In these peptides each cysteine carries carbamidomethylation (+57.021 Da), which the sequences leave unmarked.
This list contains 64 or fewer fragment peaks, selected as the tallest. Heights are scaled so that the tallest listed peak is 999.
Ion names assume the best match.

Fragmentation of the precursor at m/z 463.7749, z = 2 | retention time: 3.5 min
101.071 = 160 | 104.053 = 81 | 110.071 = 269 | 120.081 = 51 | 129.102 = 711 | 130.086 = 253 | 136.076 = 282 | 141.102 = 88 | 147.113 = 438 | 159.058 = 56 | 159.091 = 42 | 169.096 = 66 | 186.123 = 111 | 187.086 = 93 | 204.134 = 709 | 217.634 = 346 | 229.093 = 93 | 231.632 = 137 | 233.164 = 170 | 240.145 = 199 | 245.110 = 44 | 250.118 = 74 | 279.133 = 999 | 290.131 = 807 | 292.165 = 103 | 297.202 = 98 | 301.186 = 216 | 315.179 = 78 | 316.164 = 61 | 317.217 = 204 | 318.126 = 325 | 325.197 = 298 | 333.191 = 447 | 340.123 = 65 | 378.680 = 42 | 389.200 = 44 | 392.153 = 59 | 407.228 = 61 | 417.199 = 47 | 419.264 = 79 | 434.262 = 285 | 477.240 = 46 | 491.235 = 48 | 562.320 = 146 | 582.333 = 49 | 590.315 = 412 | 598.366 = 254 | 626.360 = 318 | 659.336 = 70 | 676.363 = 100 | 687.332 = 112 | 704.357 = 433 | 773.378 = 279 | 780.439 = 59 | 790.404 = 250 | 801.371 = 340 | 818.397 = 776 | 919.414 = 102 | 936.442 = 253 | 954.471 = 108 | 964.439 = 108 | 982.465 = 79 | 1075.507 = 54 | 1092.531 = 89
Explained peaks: 147.113 y1 +K, 204.134 y2 +G, 301.186 y3 +P, 315.179 b3 +TGR, 626.360 b6 +PTL, 780.439 b8 +PG, 129.102 y1-H2O, 130.086 y1-NH3, 186.123 y2-H2O, 598.366 a6
Matches:
#1 TGRPTLPGK: 95%
Mods: none; Chemical formula: C40H71N13O12; Backbone bonds with an ion: 4 of 8; Residues the ladder does not order: T1-R3, P4-L6

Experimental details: Protein digestion was performed with trypsin. The data come from Orbitrap Fusion Lumos.